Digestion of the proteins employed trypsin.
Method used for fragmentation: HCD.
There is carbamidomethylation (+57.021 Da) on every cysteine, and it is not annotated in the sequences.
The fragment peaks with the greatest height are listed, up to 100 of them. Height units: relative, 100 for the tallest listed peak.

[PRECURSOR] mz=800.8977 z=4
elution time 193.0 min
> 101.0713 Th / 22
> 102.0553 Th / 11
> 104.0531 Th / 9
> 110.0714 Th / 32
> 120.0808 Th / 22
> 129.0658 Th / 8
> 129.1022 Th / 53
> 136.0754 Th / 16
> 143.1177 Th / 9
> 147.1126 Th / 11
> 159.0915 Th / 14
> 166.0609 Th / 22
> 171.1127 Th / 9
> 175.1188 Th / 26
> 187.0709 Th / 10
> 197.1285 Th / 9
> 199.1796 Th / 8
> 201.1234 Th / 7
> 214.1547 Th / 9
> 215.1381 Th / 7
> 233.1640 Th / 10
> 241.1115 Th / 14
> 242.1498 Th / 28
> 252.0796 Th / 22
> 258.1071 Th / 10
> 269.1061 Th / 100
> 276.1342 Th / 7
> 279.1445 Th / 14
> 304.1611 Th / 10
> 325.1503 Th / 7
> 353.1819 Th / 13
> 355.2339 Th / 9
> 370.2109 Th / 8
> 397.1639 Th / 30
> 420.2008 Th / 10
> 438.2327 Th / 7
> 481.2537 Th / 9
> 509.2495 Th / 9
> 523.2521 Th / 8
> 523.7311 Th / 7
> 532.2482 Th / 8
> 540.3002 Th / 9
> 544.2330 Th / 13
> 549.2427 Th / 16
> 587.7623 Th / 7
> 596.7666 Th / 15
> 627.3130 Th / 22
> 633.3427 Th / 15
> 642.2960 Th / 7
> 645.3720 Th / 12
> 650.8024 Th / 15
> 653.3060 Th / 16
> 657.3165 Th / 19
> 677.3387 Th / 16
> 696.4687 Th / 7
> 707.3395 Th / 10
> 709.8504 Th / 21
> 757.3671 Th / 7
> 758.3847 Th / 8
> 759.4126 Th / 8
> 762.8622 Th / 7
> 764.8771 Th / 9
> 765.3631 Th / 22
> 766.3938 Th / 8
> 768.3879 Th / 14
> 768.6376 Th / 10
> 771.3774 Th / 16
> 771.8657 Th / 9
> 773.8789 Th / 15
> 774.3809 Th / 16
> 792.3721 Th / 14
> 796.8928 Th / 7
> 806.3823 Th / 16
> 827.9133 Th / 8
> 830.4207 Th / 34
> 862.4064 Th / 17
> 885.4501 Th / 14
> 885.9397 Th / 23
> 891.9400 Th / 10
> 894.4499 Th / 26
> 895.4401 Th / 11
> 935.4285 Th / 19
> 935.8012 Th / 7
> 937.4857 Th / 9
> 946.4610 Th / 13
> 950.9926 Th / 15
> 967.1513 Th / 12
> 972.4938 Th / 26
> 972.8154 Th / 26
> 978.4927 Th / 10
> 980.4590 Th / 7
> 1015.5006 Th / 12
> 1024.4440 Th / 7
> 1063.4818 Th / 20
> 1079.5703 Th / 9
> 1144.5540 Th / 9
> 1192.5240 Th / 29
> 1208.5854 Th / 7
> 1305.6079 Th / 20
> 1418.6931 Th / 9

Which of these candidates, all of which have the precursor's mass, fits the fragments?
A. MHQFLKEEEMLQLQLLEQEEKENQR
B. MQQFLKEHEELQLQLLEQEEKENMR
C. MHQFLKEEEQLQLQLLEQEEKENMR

Choice C (MHQFLKEEEQLQLQLLEQEEKENMR). Matched b and y ions: 7 for A, 24 for B and 28 for C.

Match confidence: 0.99
What each peak is: 175.12 y1 +R | 420.20 y3 +NM | 549.24 y4 +E | 677.34 y5 +K | 806.38 y6 +E | 935.43 y7 +E | 1063.48 y8 +Q | 532.25 y8^2 | 1192.52 y9 +E | 596.77 y9^2 | 1305.61 y10 +L | 653.31 y10^2 | 1418.69 y11 +L | 709.85 y11^2 | 773.88 y12^2 +Q | 830.42 y13^2 +L | 894.45 y14^2 +Q | 950.99 y15^2 +L | 1208.59 y19^2 | 269.11 b2 +MH | 397.16 b3 +Q | 544.23 b4 +F | 657.32 b5 +L | 650.80 b10^2 | 707.34 b11^2 +L | 771.38 b12^2 +Q | 827.91 b13^2 +L | 891.94 b14^2 +Q | 523.73 y8-NH3^2 | 587.76 y9-H2O^2 | 764.88 y12-H2O^2 | 765.36 y12-NH3^2 | 885.45 y14-H2O^2 | 885.94 y14-NH3^2 | 768.39 b6-NH3 | 762.86 b12-NH3^2 | 241.11 a2 | 214.15 int. QL-CO | 242.15 int. QL | 258.11 int. EQ | 276.13 int. QF | 355.23 int. LQL | 370.21 int. QLQ | 101.07 Imm-Q | 102.06 Imm-E | 104.05 Imm-M | 110.07 Imm-H | 120.08 Imm-F | 774.38 y12^2+i